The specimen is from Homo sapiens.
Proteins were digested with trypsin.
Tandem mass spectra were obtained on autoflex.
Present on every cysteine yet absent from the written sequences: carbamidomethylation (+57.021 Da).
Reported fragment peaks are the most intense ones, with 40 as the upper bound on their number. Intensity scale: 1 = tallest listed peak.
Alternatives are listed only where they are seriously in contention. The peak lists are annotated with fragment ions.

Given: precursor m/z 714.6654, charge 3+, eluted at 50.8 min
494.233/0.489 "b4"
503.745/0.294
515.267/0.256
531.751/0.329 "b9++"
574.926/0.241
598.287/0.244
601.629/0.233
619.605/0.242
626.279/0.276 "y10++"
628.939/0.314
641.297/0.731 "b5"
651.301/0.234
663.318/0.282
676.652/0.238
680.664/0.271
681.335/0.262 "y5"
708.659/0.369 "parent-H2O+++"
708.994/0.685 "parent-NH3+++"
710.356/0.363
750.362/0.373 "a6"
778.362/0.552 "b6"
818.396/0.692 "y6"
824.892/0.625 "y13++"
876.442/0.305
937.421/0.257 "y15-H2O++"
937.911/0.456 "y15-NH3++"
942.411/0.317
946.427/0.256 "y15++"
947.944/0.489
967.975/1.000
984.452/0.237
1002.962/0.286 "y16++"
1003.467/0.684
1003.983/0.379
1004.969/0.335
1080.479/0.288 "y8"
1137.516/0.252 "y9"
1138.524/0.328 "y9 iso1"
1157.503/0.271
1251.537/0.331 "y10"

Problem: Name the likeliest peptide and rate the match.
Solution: HLQDFHLNGFDHNFCLK
Est. probability: 99%

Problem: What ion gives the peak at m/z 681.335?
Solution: At m/z 681.335: y5, corresponding to the last 5 residues (NFCLK), charge 1+.

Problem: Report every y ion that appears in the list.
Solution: y5, y6, y8, y9, y10, y13, y15 and y16.

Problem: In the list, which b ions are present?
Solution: b4, b5, b6 and b9.